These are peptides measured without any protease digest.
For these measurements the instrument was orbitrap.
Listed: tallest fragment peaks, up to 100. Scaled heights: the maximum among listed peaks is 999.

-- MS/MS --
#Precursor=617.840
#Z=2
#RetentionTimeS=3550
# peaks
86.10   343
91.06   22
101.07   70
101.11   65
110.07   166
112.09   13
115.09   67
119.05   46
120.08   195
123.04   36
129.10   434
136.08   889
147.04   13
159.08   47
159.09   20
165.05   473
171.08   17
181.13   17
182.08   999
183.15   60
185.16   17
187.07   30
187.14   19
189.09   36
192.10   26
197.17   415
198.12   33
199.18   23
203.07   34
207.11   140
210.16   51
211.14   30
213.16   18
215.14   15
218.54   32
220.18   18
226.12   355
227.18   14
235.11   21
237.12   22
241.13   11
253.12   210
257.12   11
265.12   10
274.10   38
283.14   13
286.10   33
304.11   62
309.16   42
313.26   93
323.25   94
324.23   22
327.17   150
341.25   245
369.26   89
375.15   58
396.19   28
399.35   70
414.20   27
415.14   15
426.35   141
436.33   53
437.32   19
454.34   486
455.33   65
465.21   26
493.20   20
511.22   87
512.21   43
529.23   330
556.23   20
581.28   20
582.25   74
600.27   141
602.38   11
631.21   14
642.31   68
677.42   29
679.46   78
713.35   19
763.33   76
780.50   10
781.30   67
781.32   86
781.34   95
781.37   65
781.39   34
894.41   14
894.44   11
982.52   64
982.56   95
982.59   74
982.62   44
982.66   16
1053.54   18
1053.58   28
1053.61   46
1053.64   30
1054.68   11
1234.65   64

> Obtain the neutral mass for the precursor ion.
The calculation (m/z − 1.00728) × 2 returns 1233.665 Da.

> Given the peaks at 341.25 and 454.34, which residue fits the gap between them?
Here the gap is 113.09, a match for leucine or isoleucine (L/I) with its residue mass of 113.08.

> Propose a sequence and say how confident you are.
KVILPQTSDAY
Estimated probability: 99%
Competing matches: none in contention

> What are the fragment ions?
mz,ion
86.10,imm(L/I)
101.07,imm(Q)
101.11,a1
136.08,imm(Y)
159.08,internal DA-CO
171.08,internal TS-H2O
182.08,y1
185.16,internal VI-CO
187.07,internal DA
189.09,internal TS
198.12,internal PQ-CO
199.18,internal IL-CO
203.07,internal SD
210.16,b2-H2O
211.14,b2-NH3
213.16,internal VI
226.12,internal PQ
227.18,internal IL
235.11,y2-H2O
253.12,y2
274.10,internal SDA
286.10,internal TSD-H2O
304.11,internal TSD
309.16,internal PQT-H2O
313.26,a3
323.25,b3-H2O
324.23,b3-NH3
327.17,internal PQT
341.25,b3
375.15,internal TSDA
414.20,internal PQTS
436.33,b4-H2O
437.32,b4-NH3
454.34,b4
529.23,internal PQTSD
556.23,y5
600.27,internal PQTSDA
679.46,b6
763.33,y7-H2O
780.50,b7
781.34,y7
894.41,y8
982.56,b9

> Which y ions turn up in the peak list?
y1, y2, y5, y7 and y8.

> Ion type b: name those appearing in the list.
b3, b4, b6, b7 and b9.

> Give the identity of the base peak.
m/z 182.08: y1, the last residue (Y), charge 1+.

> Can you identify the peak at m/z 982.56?
At m/z 982.56: b9, corresponding to the first 9 residues (KVILPQTSD), charge 1+.